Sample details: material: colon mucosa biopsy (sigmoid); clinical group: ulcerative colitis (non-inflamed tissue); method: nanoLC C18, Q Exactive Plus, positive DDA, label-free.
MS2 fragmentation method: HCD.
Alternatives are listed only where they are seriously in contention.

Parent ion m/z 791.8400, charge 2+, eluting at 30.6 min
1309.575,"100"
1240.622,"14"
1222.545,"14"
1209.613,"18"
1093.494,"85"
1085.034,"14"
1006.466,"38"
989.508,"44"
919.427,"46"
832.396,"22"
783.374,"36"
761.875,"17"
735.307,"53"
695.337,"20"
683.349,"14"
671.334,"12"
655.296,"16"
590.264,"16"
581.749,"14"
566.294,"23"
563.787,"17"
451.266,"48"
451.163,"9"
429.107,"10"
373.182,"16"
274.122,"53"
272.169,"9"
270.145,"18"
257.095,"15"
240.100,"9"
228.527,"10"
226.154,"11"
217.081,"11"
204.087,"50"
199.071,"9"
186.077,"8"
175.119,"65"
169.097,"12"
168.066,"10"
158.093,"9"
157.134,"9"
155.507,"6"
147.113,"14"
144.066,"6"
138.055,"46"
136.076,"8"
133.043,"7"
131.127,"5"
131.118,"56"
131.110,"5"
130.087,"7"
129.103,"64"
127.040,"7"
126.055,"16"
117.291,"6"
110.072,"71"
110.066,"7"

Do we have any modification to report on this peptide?
Yes, the peptide carries carbamidomethylation on C2.

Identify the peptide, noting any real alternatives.
- IC[+57.0215]SESSSHEDYIR | 90%

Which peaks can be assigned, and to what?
[(175.119, "y1"), (451.266, "y3"), (566.294, "y4"), (695.337, "y5"), (832.396, "y6"), (919.427, "y7"), (1006.466, "y8"), (1093.494, "y9"), (1222.545, "y10"), (1309.575, "y11"), (655.296, "y11^2"), (735.307, "y12^2"), (274.122, "b2"), (158.093, "y1-NH3"), (199.071, "int. SE-H2O"), (217.081, "int. SE"), (110.072, "imm H"), (133.043, "imm C(cam)"), (136.076, "imm Y")]